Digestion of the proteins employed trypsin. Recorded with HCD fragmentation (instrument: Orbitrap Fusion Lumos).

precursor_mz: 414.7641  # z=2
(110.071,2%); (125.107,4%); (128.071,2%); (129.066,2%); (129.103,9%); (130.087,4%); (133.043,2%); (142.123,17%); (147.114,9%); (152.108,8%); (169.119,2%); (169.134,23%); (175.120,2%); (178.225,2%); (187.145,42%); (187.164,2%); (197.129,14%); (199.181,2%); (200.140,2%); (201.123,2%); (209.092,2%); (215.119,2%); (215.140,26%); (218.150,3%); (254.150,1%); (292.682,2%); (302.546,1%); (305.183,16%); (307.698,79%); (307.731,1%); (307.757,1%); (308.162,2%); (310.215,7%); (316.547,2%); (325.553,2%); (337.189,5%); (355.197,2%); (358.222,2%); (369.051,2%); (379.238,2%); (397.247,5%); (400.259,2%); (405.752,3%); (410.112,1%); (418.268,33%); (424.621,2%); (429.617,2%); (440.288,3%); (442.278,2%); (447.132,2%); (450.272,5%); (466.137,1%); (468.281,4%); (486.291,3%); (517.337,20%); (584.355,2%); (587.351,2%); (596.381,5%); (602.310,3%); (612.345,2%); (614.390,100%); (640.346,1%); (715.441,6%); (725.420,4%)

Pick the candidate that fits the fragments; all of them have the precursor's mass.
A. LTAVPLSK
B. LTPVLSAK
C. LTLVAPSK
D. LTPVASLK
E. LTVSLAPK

Answer: B
b and y ion matches: 6 for A, 10 for B, 6 for C, 8 for D and 6 for E.

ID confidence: 0.99
Fragment annotation:
147.114  y1
218.150  y2
305.183  y3
418.268  y4
517.337  y5
614.390  y6
307.698  y6++
715.441  y7
358.222  y7++
215.140  b2
129.103  y1-H2O
130.087  y1-NH3
200.140  y2-H2O
201.123  y2-NH3
400.259  y4-H2O
596.381  y6-H2O
197.129  b2-H2O
187.145  a2
310.215  internal PVL
397.247  internal PVLS
468.281  internal PVLSA